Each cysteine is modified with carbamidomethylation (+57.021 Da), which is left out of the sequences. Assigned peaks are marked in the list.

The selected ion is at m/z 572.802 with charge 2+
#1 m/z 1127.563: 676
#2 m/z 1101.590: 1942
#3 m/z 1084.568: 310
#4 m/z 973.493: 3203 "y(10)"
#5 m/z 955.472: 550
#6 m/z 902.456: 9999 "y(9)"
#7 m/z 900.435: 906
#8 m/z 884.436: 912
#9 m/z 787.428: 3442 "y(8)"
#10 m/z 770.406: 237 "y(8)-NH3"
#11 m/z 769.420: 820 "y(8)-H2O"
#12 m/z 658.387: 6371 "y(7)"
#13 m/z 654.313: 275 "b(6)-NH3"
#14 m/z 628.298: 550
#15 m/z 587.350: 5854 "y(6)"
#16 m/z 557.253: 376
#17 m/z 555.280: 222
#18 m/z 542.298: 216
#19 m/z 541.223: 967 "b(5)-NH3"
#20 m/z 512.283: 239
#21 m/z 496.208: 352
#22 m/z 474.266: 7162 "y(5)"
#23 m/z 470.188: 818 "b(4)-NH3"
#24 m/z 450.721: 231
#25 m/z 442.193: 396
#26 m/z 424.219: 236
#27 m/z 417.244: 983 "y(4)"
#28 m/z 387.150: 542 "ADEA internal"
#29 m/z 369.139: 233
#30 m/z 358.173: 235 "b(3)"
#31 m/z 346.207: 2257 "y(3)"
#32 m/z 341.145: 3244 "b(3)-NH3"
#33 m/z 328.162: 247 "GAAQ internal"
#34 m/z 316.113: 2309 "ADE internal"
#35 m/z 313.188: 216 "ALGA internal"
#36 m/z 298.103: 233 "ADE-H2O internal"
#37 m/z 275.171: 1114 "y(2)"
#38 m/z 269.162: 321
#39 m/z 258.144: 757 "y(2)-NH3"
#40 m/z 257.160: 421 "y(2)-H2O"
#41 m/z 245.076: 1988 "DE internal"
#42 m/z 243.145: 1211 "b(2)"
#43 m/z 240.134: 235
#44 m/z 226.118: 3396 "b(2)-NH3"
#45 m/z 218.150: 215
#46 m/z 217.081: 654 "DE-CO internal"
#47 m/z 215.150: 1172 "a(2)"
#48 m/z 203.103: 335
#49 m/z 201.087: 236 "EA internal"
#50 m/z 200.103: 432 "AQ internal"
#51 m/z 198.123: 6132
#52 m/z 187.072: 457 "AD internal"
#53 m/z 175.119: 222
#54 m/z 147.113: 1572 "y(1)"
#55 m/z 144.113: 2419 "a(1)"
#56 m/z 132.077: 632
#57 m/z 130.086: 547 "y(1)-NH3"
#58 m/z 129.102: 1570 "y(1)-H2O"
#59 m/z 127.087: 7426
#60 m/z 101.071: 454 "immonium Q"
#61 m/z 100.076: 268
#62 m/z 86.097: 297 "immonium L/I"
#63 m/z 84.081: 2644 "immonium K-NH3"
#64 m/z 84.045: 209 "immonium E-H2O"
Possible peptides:
  K(carb)ADEALGAAQK 0.90
Formula: C47H81N15O18 | Calculated mass: 1143.5884 Da | Matched intensity: 75% | Bonds covered: 10 of 10 | Protein: Major outer membrane lipoprotein (oprI, P11221) | Organism: Pseudomonas aeruginosa

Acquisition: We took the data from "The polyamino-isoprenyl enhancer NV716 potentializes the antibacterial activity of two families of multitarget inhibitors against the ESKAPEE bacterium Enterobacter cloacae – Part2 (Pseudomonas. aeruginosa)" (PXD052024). The sample was prepared from Pseudomonas aeruginosa BWHPSA046. The sample: strain: PAO1; material: total cell lysate; extract: streptavidin enrichment of desthiobiotin-clicked proteins. Digested with trypsin. MS used: Q Exactive Plus. Processing: isotope clusters collapsed and converted to charge 1; other peaks left as measured.